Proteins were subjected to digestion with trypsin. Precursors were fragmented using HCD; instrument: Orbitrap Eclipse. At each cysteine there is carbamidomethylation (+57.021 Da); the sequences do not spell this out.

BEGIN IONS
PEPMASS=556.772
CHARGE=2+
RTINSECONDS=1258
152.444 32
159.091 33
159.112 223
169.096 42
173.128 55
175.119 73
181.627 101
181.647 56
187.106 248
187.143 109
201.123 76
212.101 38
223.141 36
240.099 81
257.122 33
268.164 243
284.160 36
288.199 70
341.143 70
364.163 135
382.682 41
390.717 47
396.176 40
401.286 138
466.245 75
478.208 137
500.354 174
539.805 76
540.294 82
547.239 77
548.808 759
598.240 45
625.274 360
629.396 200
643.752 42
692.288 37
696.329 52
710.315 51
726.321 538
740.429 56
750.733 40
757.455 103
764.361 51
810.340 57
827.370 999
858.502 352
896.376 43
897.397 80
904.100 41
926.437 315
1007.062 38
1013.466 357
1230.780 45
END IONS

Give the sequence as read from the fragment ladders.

Charge 2+ and m/z 556.772 put the neutral mass of the precursor at 1111.529 Da.

The y ladder begins at 19.018 (water plus a proton) and is read from the C-terminus:
y? 364.163: +345.145 = a stretch that the mass alone does not identify
y? 478.208: +114.045 = N
y? 625.274: +147.066 = F
y? 726.321: +101.047 = T
y? 827.370: +101.049 = T
y? 926.437: +99.067 = V
y? 1013.466: +87.029 = S
Subtracting the last y ion from MH+: 99.07 = V

That gives VSVTTFN[345.145 Da]; these steps do not settle the rest.

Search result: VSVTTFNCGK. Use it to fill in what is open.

The gap of 345.145 is C(cam)GK, calculated 345.147.
Total: 1111.533 Da calculated, 1111.529 Da from the precursor.

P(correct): 99%
What each peak is:
mz,ion
364.163,y3
478.208,y4
625.274,y5
726.321,y6
827.370,y7
926.437,y8
1013.466,y9
187.106,b2
810.340,y7-NH3
169.096,b2-H2O
268.164,b3-H2O
159.112,a2
173.128,int(VT-CO)
201.123,int(VT)